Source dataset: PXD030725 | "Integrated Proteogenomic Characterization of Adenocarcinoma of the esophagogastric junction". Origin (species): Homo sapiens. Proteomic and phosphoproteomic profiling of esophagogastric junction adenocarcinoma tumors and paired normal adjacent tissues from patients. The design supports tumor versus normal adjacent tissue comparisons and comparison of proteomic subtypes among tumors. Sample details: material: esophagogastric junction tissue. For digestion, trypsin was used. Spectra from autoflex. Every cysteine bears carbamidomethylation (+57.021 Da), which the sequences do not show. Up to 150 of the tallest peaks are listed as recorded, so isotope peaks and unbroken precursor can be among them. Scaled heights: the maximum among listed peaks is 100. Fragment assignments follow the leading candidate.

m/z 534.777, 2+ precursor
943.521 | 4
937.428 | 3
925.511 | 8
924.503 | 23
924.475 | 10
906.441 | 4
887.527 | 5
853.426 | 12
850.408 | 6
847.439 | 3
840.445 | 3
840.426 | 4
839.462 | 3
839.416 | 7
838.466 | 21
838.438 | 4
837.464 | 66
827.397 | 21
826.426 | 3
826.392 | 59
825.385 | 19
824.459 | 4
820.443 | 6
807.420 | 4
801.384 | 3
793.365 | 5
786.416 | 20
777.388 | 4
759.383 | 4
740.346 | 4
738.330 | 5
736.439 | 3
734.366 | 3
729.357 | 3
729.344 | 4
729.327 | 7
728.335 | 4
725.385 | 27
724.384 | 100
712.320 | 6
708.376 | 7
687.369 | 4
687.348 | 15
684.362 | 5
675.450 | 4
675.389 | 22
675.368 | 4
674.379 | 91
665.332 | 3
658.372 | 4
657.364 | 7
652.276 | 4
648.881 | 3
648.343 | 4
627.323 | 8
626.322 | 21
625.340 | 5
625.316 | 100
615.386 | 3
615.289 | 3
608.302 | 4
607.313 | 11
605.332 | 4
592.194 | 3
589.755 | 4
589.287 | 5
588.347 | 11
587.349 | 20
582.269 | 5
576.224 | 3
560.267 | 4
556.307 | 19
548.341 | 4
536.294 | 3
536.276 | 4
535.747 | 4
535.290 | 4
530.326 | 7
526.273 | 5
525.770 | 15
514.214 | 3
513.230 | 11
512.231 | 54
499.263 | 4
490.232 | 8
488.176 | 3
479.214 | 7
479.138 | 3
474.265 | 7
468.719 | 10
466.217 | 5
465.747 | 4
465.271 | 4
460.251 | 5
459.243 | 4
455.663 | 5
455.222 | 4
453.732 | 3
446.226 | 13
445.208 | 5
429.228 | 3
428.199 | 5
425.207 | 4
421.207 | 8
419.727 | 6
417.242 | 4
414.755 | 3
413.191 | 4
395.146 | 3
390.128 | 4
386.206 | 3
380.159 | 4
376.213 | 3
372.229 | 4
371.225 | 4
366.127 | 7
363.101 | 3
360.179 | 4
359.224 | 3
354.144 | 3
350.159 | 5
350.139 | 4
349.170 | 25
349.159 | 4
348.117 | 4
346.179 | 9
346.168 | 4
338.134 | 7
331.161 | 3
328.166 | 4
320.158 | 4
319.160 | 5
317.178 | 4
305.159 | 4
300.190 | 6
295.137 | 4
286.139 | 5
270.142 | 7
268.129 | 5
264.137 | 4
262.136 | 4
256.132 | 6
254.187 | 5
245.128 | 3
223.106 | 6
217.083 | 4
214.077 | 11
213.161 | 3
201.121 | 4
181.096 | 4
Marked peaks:
ion	m/z
y6	724.384
y5	625.316
y7	837.464
y4	512.231
y6 isotope	725.385
y3	349.170
y8	924.503
y5 isotope	626.322
y7 isotope	838.466
precursor-H2O(2+)	525.770
y4 isotope	513.230
y5 2nd isotope	627.323
y8 isotope	925.511
LYSD internal	479.214
YSD internal	366.127
y7-NH3	820.443
SLV internal	300.190
precursor-H2O(2+) isotope	526.273
y2	262.136
YSD-H2O internal	348.117
b8	807.420
y3-H2O	331.161
Sequence: GSSLVLYSDK (almost certain, 99%)
Modified residues: none | Elemental formula: C47H77N11O17 | Explained intensity: 38% | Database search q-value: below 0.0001 | Species: Homo sapiens | Order taken from the database: G1-S2, D9-K10